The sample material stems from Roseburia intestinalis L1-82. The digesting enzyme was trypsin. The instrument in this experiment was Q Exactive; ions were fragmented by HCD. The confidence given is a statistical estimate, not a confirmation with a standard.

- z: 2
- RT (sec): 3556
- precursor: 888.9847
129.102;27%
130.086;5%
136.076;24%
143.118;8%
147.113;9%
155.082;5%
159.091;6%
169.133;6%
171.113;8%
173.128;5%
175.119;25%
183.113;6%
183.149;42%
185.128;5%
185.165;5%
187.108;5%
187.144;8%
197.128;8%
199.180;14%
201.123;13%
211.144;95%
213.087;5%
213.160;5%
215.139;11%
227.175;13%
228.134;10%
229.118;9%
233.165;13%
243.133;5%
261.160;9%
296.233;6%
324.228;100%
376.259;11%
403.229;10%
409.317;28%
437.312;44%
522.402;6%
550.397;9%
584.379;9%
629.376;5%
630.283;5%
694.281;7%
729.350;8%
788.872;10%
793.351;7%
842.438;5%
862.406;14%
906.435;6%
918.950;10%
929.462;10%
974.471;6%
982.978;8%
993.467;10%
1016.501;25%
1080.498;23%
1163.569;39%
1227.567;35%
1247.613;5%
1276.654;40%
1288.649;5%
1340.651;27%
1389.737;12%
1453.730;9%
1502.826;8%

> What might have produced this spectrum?
IPLIIFSSLVNEEM[Oxidation]R (99%)

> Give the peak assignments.
173.13 (internal SL-CO) | 175.12 (y(1)+) | 183.11 (internal SL-H2O) | 183.15 (a(2)+) | 185.17 (internal LV-CO) | 199.18 (internal LI-CO) | 201.12 (internal SL) | 211.14 (b(2)+) | 213.16 (internal LV) | 227.18 (internal LI) | 233.17 (internal IF-CO) | 261.16 (internal IF) | 296.23 (a(3)+) | 324.23 (b(3)+) | 409.32 (a(4)+) | 437.31 (b(4)+) | 522.40 (a(5)+) | 550.40 (b(5)+) | 584.38 (internal PLIIF) | 630.28 (y(5)-CH4SO+) | 694.28 (y(5)+) | 729.35 (y(6)-CH4SO+) | 793.35 (y(6)+) | 842.44 (y(7)-CH4SO+) | 906.44 (y(7)+) | 929.46 (y(8)-CH4SO+) | 993.47 (y(8)+) | 1016.50 (y(9)-CH4SO+) | 1080.50 (y(9)+) | 1163.57 (y(10)-CH4SO+) | 1227.57 (y(10)+) | 1276.65 (y(11)-CH4SO+) | 1340.65 (y(11)+) | 1389.74 (y(12)-CH4SO+) | 1453.73 (y(12)+) | 1502.83 (y(13)-CH4SO+)